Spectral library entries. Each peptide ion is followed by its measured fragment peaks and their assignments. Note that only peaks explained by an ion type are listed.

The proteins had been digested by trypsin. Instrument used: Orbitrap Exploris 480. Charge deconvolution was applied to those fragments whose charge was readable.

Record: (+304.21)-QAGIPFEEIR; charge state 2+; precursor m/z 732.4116
	1463.815  100 = prec
	1176.610  4 = b8
	1047.577  3 = b7
	1031.548  21 = y9
	960.510  8 = y8
	790.407  23 = y6
	773.382  8 = y6-NH3
	674.413  36 = b4
	646.419  7 = a4
	616.297  3 = int(PFEEI)
	561.330  16 = b3
	503.213  16 = int(PFEE)
	433.272  18 = b1
	417.245  7 = y3
	406.159  3 = int(FEE)
	374.170  9 = int(PFE)
	305.214  7 = tag ion
	288.202  35 = y2
	175.119  34 = y1
	158.092  5 = y1-NH3
	120.080  4 = immonium F
Confidence in the match: firm

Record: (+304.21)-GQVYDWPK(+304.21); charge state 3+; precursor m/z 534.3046
	867.450  44 = b5
	752.424  7 = b4
	734.448  2 = y3
	589.359  33 = b3
	561.366  10 = a3
	548.371  100 = y2
	490.293  40 = b2
	462.299  5 = a2
	451.318  42 = y1
	362.235  7 = b1
	305.213  10 = tag ion
	279.097  8 = int(YD)
	159.091  86 = immonium W
	136.075  40 = immonium Y
Confidence in the match: firm

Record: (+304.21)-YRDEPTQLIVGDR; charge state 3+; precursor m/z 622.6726
	1307.689  20 = b8
	998.560  57 = y9
	851.419  7 = b4-NH3
	672.400  9 = y6
	559.321  7 = y5
	446.235  15 = y4
	435.229  9 = b4++ isotope
	434.728  9 = b4++
	370.206  11 = b3++
	347.167  17 = y3
	327.166  7 = int(PTQ)
	305.214  11 = tag ion
	175.119  100 = y1
	158.092  25 = y1-NH3
	136.075  31 = immonium Y
	112.087  10 = immonium R-NH3
Confidence in the match: firm